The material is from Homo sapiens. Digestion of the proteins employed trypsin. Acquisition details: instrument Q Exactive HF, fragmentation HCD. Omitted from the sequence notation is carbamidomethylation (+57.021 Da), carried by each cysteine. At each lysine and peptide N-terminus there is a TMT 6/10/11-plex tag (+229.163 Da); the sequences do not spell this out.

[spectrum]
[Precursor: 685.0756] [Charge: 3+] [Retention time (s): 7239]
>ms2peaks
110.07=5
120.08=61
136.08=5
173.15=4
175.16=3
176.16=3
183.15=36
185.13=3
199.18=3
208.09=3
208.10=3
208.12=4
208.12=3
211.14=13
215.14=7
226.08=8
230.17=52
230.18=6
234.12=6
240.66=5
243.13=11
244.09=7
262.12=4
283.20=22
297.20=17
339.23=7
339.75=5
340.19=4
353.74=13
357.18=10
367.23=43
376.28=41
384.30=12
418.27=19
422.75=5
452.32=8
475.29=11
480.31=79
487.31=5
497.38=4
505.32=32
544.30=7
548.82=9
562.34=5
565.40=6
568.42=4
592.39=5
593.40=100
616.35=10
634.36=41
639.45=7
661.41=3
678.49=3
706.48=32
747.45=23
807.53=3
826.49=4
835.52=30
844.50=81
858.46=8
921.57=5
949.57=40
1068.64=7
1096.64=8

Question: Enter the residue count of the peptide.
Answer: The peptide is 13 residues long.

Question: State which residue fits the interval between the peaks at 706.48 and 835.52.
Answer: The difference is 129.04, which corresponds to glutamate (E), residue mass 129.04.

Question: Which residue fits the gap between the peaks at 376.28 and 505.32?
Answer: A residue mass of 129.04, that of glutamate (E), matches the observed gap of 129.04.

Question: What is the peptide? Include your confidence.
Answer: HLIIENFIPLEEK
Probability correct: 99%

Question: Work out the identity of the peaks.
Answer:
imm H	110.07
imm F	120.08
int(IP-28)	183.15
int(IP)	211.14
int(IE-28)	215.14
int(EN-18)	226.08
cleaved tag	230.17
int(NF-28)	234.12
b2(2+)	240.66
int(IE)	243.13
int(EN)	244.09
int(NF)	262.12
b3(2+)	297.20
a1	339.23
int(PLE)	340.19
b4(2+)	353.74
int(IEN)	357.18
b1	367.23
y1	376.28
b5(2+)	418.27
y5(2+)	422.75
a2	452.32
b6(2+)	475.29
b2	480.31
y2-18	487.31
y2	505.32
b7(2+)	548.82
a3	565.40
b3	593.40
y3-18	616.35
y3	634.36
a4	678.49
b4	706.48
y4	747.45
a5	807.53
y5-18	826.49
b5	835.52
y5	844.50
a6	921.57
b6	949.57
a7	1068.64
b7	1096.64

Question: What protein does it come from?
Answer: Kinesin-like protein KIF3B (KIF3B, O15066), residues 584 to 596.